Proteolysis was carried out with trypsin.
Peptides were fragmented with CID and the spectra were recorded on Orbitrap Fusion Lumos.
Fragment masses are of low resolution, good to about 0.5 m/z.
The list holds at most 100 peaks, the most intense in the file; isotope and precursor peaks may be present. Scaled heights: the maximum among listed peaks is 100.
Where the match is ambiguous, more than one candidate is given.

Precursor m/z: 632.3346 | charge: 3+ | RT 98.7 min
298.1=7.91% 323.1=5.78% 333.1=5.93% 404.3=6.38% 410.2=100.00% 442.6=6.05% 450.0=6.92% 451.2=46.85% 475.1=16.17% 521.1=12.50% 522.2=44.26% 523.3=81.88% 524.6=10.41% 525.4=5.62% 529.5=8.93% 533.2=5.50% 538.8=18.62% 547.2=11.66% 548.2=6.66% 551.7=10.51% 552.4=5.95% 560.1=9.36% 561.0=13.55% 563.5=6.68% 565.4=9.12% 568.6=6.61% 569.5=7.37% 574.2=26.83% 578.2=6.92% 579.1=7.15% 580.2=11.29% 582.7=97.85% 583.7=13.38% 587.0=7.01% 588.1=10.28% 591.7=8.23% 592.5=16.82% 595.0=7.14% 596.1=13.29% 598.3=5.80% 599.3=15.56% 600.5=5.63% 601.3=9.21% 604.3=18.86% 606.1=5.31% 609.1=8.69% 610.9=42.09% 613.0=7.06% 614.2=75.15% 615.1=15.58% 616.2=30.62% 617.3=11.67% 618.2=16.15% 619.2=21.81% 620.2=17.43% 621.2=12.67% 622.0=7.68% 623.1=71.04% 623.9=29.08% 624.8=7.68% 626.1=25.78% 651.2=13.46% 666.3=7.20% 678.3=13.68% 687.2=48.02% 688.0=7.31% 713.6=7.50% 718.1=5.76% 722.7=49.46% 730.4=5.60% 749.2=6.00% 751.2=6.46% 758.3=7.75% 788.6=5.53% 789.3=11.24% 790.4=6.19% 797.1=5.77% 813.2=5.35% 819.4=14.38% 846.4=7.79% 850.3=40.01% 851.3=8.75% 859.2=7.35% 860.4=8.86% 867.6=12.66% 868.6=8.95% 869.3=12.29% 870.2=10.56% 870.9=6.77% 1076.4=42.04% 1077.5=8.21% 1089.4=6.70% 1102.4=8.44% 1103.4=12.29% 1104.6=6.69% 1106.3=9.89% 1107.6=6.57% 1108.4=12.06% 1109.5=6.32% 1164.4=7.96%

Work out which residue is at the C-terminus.
K, that is, lysine.

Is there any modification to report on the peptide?
Yes: a TMTpro tag on the N-terminus and a TMTpro tag on K12.

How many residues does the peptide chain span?
Its length is 12 residues.

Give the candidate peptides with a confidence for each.
- [+304.2071]-DAEETPEPAEAK[+304.2071] (99%)

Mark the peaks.
- y1, 451.2
- y2, 522.2
- y3, 651.2
- y5, 819.4
- y5++, 410.2
- y6++, 475.1
- y7++, 523.3
- y8++, 574.2
- b4, 749.2
- b5, 850.3
- b7, 1076.4
- b7++, 538.8
- b9++, 623.1
- b10++, 687.2
- b11++, 722.7
- b10-H2O++, 678.3
- b5 isotope, 851.3
- b7 isotope, 1077.5

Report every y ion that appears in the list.
y1, y2, y3, y5, y6, y7 and y8.

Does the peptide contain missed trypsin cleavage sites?
Missed sites: 0.

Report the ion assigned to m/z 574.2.
m/z 574.2 is y8++: the last 8 residues (TPEPAEAK), charge 2+.